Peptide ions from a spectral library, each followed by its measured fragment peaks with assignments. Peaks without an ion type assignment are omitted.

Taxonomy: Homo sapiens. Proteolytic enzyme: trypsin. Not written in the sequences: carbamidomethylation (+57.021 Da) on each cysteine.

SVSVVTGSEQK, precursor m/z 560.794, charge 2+
1. 256.128=17 <b3-H2O>
2. 257.161=4 <y2-H2O>
3. 275.169=4 <y2>
4. 355.198=29 <b4-H2O>
5. 548.271=40 <y5>
6. 551.793=7 <precursor-H2O^2>
7. 555.317=6 <b6-H2O>
8. 649.317=99 <y6>
9. 730.374=5 <y7-H2O>
10. 748.386=94 <y7>
11. 847.460=15 <y8>
12. 934.484=100 <y9>
Est. probability: 99%

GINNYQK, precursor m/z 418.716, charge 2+
1. 257.162=40 <a3>
2. 258.145=44 <y2-NH3>
3. 268.126=15 <b3-NH3>
4. 285.152=14 <b3>
5. 382.167=7 <b4-NH3>
6. 406.176=19 <internal NYQ>
7. 438.238=51 <y3>
8. 520.219=7 <internal NNYQ>
9. 535.252=13 <y4-NH3>
10. 552.281=100 <y4>
11. 562.269=7 <b5>
12. 666.334=7 <y5>
Est. probability: 95%

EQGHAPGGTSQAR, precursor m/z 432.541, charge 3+
1. 240.096=6 <b2-H2O>
2. 266.123=12 <internal GHA>
3. 313.152=6 <internal PGGT>
4. 357.186=4 <y3-NH3>
5. 374.216=22 <y3>
6. 434.178=47 <b4-H2O>
7. 443.236=5 <y4-H2O>
8. 444.222=5 <y4-NH3>
9. 452.195=5 <b4>
10. 461.246=100 <y4>
11. 505.215=61 <b5-H2O>
12. 523.228=12 <b5>
13. 544.284=9 <y5-H2O>
14. 601.310=6 <y6-H2O>
15. 619.318=27 <y6>
16. 658.326=18 <y7-H2O>
17. 659.284=8 <b7-H2O>
18. 659.303=12 <y7-NH3>
19. 676.338=40 <y7>
20. 716.310=21 <b8-H2O>
21. 734.311=9 <b8>
22. 755.383=35 <y8-H2O>
23. 773.390=49 <y8>
24. 844.427=7 <y9>
Est. probability: 99%